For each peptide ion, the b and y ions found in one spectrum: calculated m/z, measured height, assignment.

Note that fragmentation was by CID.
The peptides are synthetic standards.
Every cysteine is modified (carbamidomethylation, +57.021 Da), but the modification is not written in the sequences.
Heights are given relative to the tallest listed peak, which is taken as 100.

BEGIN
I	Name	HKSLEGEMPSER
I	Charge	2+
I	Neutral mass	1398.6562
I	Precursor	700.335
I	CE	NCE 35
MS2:
[266.16,15] b2
[304.16,1] y2
[353.19,2] b3
[374.67,1] y6++
[391.19,1] y3
[391.20,1] b7++
[403.18,1] y7++
[456.72,3] b8++
[466.28,5] b4
[488.25,16] y4
[505.24,1] b9++
[524.24,1] y9++
[567.76,1] y10++
[595.32,18] b5
[613.28,2] b11++
[619.29,18] y5
[631.81,59] y11++
[652.34,7] b6
[748.33,3] y6
[781.38,12] b7
[805.35,29] y7
[912.42,15] b8
[934.39,15] y8
[1009.48,1] b9
[1047.48,20] y9
[1096.51,1] b10
[1134.51,100] y10
[1225.55,7] b11
[1262.60,4] y11
END

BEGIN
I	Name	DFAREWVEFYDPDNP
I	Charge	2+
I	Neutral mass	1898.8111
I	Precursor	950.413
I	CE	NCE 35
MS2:
[334.14,4] b3
[345.14,42] y3
[442.19,10] y4
[490.24,6] b4
[517.24,6] b8++
[557.22,2] y5
[590.77,2] b9++
[619.28,2] b5
[720.28,16] y6
[778.35,60] b12++
[783.85,25] y12++
[805.36,9] b6
[819.37,31] y13++
[835.86,90] b13++
[867.35,8] y7
[892.88,94] b14++
[892.90,94] y14++
[904.43,37] b7
[1180.54,3] b9
[1281.54,7] y10
[1343.61,10] b10
[1410.58,1] y11
[1458.63,4] b11
[1555.69,100] b12
[1670.71,5] b13
[1784.76,2] b14
[1784.79,2] y14
END

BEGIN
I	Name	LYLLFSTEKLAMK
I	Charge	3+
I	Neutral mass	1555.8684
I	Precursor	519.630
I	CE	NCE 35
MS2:
[147.11,1] y1
[175.10,1] y3++
[231.64,1] y4++
[277.15,11] b2
[278.15,1] y2
[349.19,1] y3
[390.24,3] b3
[410.73,1] y7++
[454.25,1] y8++
[462.27,1] y4
[503.32,1] b4
[527.78,6] y9++
[548.31,1] b9++
[584.33,16] y10++
[590.37,1] y5
[604.85,1] b10++
[640.37,1] b11++
[640.87,100] y11++
[650.39,1] b5
[705.89,1] b12++
[719.41,1] y6
[722.40,14] y12++
[737.42,1] b6
[820.46,1] y7
[838.47,1] b7
[907.49,1] y8
[1054.56,1] y9
[1095.61,1] b9
[1167.64,1] y10
[1279.73,1] b11
END

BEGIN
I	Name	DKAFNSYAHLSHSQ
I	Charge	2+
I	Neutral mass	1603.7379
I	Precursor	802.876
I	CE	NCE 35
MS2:
[234.11,2] y2
[244.13,3] b2
[315.17,6] b3
[371.17,8] y3
[390.19,2] y7++
[413.69,2] b7++
[449.21,1] b8++
[458.20,20] y4
[462.23,6] b4
[515.24,2] y9++
[571.28,16] y5
[572.26,6] y10++
[574.28,6] b10++
[576.28,5] b5
[617.80,4] b11++
[645.80,19] y11++
[663.31,13] b6
[681.32,34] y12++
[686.33,37] b12++
[708.34,30] y6
[729.84,69] b13++
[745.36,100] y13++
[779.38,26] y7
[826.37,11] b7
[897.41,9] b8
[942.44,15] y8
[1029.47,29] y9
[1034.47,20] b9
[1143.52,20] y10
[1147.55,37] b10
[1234.59,15] b11
[1290.59,14] y11
[1361.62,12] y12
[1371.64,7] b12
[1458.68,3] b13
END

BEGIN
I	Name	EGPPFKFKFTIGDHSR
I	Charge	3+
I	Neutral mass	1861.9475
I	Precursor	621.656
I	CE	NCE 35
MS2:
[175.12,1] y1
[187.07,1] b2
[200.11,1] y3++
[262.15,5] y2
[284.12,1] b3
[286.13,3] y5++
[342.67,8] y6++
[381.18,2] b4
[393.20,8] y7++
[399.21,46] y3
[402.21,1] b7++
[466.26,2] b8++
[466.73,24] y8++
[514.24,15] y4
[528.25,4] b5
[530.78,22] y9++
[539.79,13] b9++
[571.26,100] y5
[590.31,6] b10++
[604.31,18] y10++
[646.86,5] b11++
[656.34,2] b6
[668.36,18] y11++
[675.37,2] b12++
[684.34,46] y6
[732.88,14] b13++
[741.90,5] y12++
[785.39,57] y7
[790.42,37] y13++
[801.41,6] b14++
[803.41,6] b7
[838.95,9] y14++
[844.93,5] b15++
[867.46,2] y15++
[931.50,13] b8
[932.46,22] y8
[1060.55,5] y9
[1078.57,2] b9
[1179.62,1] b10
[1207.62,1] y10
[1292.70,1] b11
[1335.72,1] y11
[1349.73,1] b12
[1464.75,1] b13
END

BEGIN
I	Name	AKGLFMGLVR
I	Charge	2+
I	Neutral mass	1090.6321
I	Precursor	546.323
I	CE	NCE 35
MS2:
[175.12,3] y1
[200.14,11] b2
[257.16,1] b3
[259.16,2] b5++
[274.19,3] y2
[288.17,1] y5++
[353.19,3] b7++
[370.24,7] b4
[387.27,2] y3
[418.25,2] y7++
[444.29,21] y4
[459.27,1] b9++
[510.80,12] y9++
[517.31,16] b5
[575.33,24] y5
[648.35,9] b6
[705.38,2] b7
[722.40,57] y6
[818.46,3] b8
[835.49,12] y7
[892.51,100] y8
[917.53,6] b9
END

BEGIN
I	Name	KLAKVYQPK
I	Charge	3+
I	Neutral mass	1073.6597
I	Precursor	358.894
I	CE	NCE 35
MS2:
[147.11,3] y1
[157.12,1] b3++
[186.62,1] y3++
[221.16,1] b4++
[242.19,1] b2
[244.17,7] y2
[268.15,3] y4++
[270.70,3] b5++
[313.22,4] b3
[317.68,32] y5++
[352.23,7] b6++
[372.22,5] y3
[381.73,8] y6++
[416.26,4] b7++
[417.25,17] y7++
[441.32,12] b4
[473.79,100] y8++
[535.29,17] y4
[634.36,7] y5
[703.45,1] b6
[762.45,1] y6
[831.51,1] b7
[833.49,1] y7
END

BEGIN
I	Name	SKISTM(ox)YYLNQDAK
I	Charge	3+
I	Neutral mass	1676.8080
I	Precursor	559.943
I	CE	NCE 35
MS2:
[167.09,1] y3++
[216.13,12] b2
[218.15,7] y2
[231.12,1] y4++
[259.15,1] b5++
[288.14,5] y5++
[329.22,5] b3
[333.18,11] y3
[344.68,16] y6++
[414.20,8] b7++
[416.25,4] b4
[426.22,16] y7++
[461.24,12] y4
[495.73,49] b8++
[507.75,14] y8++
[517.30,4] b5
[552.28,16] b9++
[575.28,78] y5
[581.27,4] y9++
[609.30,8] b10++
[631.79,6] y10++
[664.33,12] b6
[673.33,6] b11++
[675.31,4] y11++
[688.36,100] y6
[730.84,14] b12++
[731.85,24] y12++
[766.36,12] b13++
[795.90,1] y13++
[827.40,23] b7
[851.43,16] y7
[990.46,16] b8
[1014.49,10] y8
[1103.54,3] b9
[1161.52,1] y9
[1217.59,1] b10
[1262.57,1] y10
END

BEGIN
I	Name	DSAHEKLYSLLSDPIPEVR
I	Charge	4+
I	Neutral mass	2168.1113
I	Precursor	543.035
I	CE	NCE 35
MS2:
[175.12,1] y1
[202.12,1] y3++
[203.07,1] b2
[223.44,1] b6+++
[250.65,34] y4++
[261.13,1] b7+++
[270.61,1] b5++
[274.10,3] b3
[274.19,3] y2
[307.19,1] y5++
[315.49,1] b8+++
[355.71,3] y6++
[382.19,1] b10+++
[391.20,1] b7++
[403.23,3] y3
[411.16,1] b4
[413.23,1] y7++
[419.89,1] b11+++
[448.90,1] b12+++
[472.73,1] b8++
[487.24,4] b13+++
[500.28,98] y4
[516.24,3] b9++
[519.59,36] b14+++
[557.29,17] b15+++
[569.83,1] y10++
[572.79,1] b10++
[586.99,1] y15+++
[613.34,1] y11++
[613.37,1] y5
[629.33,2] b11++
[632.65,1] b17+++
[632.68,1] y16+++
[656.36,1] y17+++
[665.67,1] b18+++
[668.30,1] b6
[672.84,1] b12++
[694.87,1] y12++
[710.42,1] y6
[730.36,39] b13++
[751.42,1] y13++
[778.88,100] b14++
[781.38,1] b7
[815.46,1] y14++
[825.45,1] y7
[835.43,48] b15++
[912.48,1] y8
[944.45,1] b8
[948.47,1] b17++
[948.51,1] y16++
[984.03,1] y17++
[998.01,1] b18++
[1031.48,1] b9
[1138.65,1] y10
[1144.56,1] b10
[1257.65,1] b11
[1459.71,1] b13
END

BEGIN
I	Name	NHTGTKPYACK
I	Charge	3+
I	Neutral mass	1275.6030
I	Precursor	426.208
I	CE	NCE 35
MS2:
[147.11,1] y1
[154.08,1] y2++
[252.11,36] b2
[271.13,1] y4++
[307.14,1] y2
[319.65,100] y5++
[353.16,5] b3
[378.18,9] y3
[410.18,5] b4
[434.22,1] y7++
[450.22,3] b8++
[462.73,16] y8++
[485.74,2] b9++
[511.23,13] b5
[513.26,67] y9++
[541.24,9] y4
[565.76,8] b10++
[581.79,3] y10++
[638.30,36] y5
[639.32,25] b6
[766.39,1] y6
[899.44,1] b8
[970.47,1] b9
END

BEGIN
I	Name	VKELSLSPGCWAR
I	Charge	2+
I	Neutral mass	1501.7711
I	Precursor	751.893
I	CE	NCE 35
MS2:
[228.17,4] b2
[246.16,2] y2
[357.21,10] b3
[379.23,4] b7++
[417.19,2] y7++
[432.24,6] y3
[456.26,2] b9++
[470.30,14] b4
[517.25,2] y9++
[536.28,3] b10++
[557.33,12] b5
[592.27,8] y4
[629.32,6] b11++
[638.31,8] y11++
[649.29,9] y5
[670.41,35] b6
[702.36,21] y12++
[746.34,68] y6
[757.45,8] b7
[833.37,100] y7
[854.50,4] b8
[911.52,4] b9
[946.46,37] y8
[1033.49,61] y9
[1071.55,5] b10
[1146.57,26] y10
[1257.63,6] b11
[1275.61,38] y11
[1328.67,9] b12
END

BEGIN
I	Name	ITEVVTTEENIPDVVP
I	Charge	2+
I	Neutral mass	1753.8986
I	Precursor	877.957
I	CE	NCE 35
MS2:
[314.21,1] y3
[344.18,1] b3
[429.23,3] y4
[443.25,2] b4
[526.29,27] y5
[542.32,12] b5
[639.37,5] y6
[643.37,4] b6
[744.41,8] b7
[753.41,7] y7
[873.46,1] b8
[882.46,1] y8
[1002.50,3] b9
[1011.50,6] y9
[1112.55,2] y10
[1116.54,8] b10
[1213.59,8] y11
[1229.63,100] b11
[1312.66,3] y12
[1326.68,2] b12
[1411.73,1] y13
[1441.71,2] b13
[1540.77,21] y14
[1639.84,13] b15
[1641.82,1] y15
END

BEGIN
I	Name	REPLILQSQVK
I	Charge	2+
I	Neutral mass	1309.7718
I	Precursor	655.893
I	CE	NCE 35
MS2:
[246.18,12] y2
[286.15,16] b2
[295.17,1] y5++
[305.19,1] b5++
[361.73,11] b6++
[374.24,3] y3
[383.20,1] b3
[408.25,2] y7++
[425.76,6] b7++
[461.27,26] y4
[469.28,18] b8++
[496.29,19] b4
[513.32,2] y9++
[533.31,3] b9++
[577.84,1] y10++
[582.84,15] b10++
[589.33,16] y5
[609.37,100] b5
[702.41,34] y6
[722.46,56] b6
[815.50,10] y7
[850.51,61] b7
[928.58,1] y8
[937.55,19] b8
[1025.64,31] y9
[1065.61,67] b9
[1154.68,10] y10
[1164.67,52] b10
END

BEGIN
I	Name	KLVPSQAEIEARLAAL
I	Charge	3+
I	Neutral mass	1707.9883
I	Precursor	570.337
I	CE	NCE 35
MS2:
[171.13,1] b3++
[203.14,9] y2
[242.19,1] b2
[263.17,1] b5++
[272.18,1] y5++
[274.18,1] y3
[327.20,1] b6++
[341.25,3] b3
[362.72,1] b7++
[372.22,1] y7++
[387.26,1] y4
[427.24,1] b8++
[428.77,1] y8++
[438.31,1] b4
[483.78,2] b9++
[493.29,1] y9++
[525.34,1] b5
[528.81,1] y10++
[543.36,2] y5
[548.31,3] b10++
[583.82,2] b11++
[614.40,2] y6
[636.35,1] y12++
[653.40,1] b6
[661.88,5] b12++
[684.88,5] y13++
[718.42,9] b13++
[724.44,1] b7
[734.41,1] y14++
[743.44,3] y7
[753.94,100] b14++
[789.45,68] b15++
[853.48,1] b8
[856.53,1] y8
[966.56,1] b9
[985.57,1] y9
[1056.60,1] y10
[1095.60,1] b10
END